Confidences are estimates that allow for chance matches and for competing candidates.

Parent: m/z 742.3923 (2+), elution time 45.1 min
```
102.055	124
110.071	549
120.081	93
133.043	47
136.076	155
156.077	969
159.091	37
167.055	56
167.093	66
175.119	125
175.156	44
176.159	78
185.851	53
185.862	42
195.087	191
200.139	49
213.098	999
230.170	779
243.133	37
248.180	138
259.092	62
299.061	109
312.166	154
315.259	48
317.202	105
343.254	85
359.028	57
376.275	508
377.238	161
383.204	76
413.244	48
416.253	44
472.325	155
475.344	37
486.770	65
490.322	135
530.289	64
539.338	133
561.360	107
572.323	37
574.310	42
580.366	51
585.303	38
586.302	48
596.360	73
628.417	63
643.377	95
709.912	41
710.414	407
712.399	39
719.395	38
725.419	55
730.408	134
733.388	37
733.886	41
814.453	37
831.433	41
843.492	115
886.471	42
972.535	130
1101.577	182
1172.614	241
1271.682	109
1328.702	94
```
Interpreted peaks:
102.055  immonium E
110.071  immonium H
156.077  y(1)+
159.091  immonium W
195.087  y(2)-H2O+
213.098  y(2)+
230.170  cleaved tag
243.133  internal LE
259.092  internal EE
312.166  y(3)+
383.204  y(4)+
416.253  b(1)+
530.289  b(2)+
643.377  b(3)+
712.399  b(4)-H2O+
730.408  b(4)+
733.388  parent-H2O++
733.886  parent-H2O++ iso1
843.492  b(5)+
972.535  b(6)+
1101.577  b(7)+
1172.614  b(8)+
1271.682  b(9)+
1328.702  b(10)+
Match: (tmt)-WNLSLEEAVGH (confidence 99%)
Calculated mass: 1482.7670 Da | Precursor mass error: +2.1 ppm | Matched intensity: 59% | Bonds covered: 10 of 10 | From protein: DUF3536 domain-containing protein (DQK91_14060, A0A6P1ZH06) | Protein's organism: Oceanidesulfovibrio marinus | Peptide ends: one end was not made by the enzyme

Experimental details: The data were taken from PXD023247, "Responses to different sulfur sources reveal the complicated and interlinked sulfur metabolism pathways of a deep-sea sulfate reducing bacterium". Species of origin: Oceanidesulfovibrio marinus. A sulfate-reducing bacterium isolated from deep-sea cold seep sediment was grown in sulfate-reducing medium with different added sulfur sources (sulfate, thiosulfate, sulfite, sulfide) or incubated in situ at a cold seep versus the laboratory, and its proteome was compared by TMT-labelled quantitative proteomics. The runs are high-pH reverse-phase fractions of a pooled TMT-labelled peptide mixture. Sample conditions: run type: fraction series; strain: CS1; material: cells. Cleaved with trypsin. Measured on Q Exactive Plus (HCD).